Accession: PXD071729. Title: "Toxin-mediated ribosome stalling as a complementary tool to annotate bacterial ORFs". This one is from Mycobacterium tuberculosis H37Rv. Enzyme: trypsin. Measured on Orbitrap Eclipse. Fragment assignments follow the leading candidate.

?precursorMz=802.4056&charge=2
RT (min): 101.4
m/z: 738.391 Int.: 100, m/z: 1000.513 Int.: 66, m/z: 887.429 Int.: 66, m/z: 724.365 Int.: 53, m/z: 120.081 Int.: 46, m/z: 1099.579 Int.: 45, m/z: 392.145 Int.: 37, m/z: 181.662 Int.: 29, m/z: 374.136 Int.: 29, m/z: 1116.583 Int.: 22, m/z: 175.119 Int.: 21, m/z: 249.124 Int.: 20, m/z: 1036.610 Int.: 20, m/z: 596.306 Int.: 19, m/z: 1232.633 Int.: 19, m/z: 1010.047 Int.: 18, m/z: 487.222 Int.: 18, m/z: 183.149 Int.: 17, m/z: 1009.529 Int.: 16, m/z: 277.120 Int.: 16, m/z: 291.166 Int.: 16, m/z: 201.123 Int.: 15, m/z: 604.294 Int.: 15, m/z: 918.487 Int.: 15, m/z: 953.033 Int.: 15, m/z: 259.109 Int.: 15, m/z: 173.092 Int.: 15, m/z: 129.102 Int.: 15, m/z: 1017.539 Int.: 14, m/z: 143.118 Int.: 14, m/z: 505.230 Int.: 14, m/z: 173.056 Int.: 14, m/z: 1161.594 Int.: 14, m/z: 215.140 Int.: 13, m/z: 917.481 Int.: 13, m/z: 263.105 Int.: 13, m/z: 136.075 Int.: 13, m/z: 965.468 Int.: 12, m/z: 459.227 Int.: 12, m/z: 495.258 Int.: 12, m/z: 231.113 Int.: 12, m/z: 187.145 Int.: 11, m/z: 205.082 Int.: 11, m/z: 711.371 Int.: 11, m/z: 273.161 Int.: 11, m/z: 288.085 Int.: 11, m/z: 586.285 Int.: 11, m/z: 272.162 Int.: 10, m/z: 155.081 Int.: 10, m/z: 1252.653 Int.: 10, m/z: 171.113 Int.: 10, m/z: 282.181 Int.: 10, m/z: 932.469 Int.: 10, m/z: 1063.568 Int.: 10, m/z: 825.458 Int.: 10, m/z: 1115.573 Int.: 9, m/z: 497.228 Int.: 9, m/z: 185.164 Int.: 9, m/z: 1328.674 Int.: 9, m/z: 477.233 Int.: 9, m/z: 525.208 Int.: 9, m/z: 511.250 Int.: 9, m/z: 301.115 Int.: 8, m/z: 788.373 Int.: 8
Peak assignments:
mz,ion
291.166,y3 +SGK
495.258,y5 +GF
596.306,y6 +T
724.365,y8 +GA
887.429,y9 +Y
1000.513,y10 +L
1099.579,y11 +V
277.120,b2 +EF
392.145,b3 +D
505.230,b4 +I
604.294,b5 +V
129.102,y1-H2O
259.109,b2-H2O
374.136,b3-H2O
487.222,b4-H2O
586.285,b5-H2O
249.124,a2
477.233,a4
155.081,internal-AT-H2O
173.092,internal-AT
263.105,internal-FD
120.081,immonium F
136.075,immonium Y
Putative peptide: EFDIVLYGATGFSGK [high]
Modified residues: none; Elemental formula: C75H110N16O23; Monoisotopic mass: 1602.7930 Da; Precursor mass error: +2.3 ppm; Bond coverage: 9 of 14; Organism: Mycobacterium tuberculosis; Order taken from the database: E1-F2, G8-A9, G11-F12, S13-K15